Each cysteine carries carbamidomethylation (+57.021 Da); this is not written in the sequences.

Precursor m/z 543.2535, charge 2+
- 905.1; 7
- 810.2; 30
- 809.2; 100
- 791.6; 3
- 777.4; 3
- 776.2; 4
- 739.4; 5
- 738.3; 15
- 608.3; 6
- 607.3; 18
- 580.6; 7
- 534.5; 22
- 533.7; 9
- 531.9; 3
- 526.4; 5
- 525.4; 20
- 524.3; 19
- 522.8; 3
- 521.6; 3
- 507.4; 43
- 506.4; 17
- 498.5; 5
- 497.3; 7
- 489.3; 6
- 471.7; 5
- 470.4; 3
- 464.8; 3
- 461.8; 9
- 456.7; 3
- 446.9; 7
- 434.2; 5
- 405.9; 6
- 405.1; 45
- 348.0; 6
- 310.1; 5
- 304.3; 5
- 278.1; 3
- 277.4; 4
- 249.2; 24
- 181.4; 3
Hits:
* YIAMCHER(+6) | confident
Calculated mass: 1084.4889 Da
Matched intensity: 57%
Bonds covered: 7 of 7
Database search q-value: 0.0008
Neutral mass: 1084.492 Da
Stretches of unproven order: none
Peak identities:
809.2 → y6+
405.1 → y6++
810.2 → y6+ isotope
249.2 → a2+
607.3 → y4+
738.3 → y5+
461.8 → y7++
905.1 → b7+
446.9 → y3+
348.0 → b3+
608.3 → y4+ isotope
739.4 → y5+ isotope
310.1 → y2+
776.2 → b6+

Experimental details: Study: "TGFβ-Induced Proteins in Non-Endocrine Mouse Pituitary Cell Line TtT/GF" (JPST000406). The sample analysed here came from Mus musculus. Recorded for this sample: strain: TtT/GF; material: cultured cells; silac mix: vehicle (light) and SB431542 TGFβ receptor I inhibitor (heavy); fraction: fraction 14. The digest was prepared with trypsin. The spectra were recorded on LTQ Orbitrap. Low-resolution MS/MS; allow 0.5 m/z on fragment masses.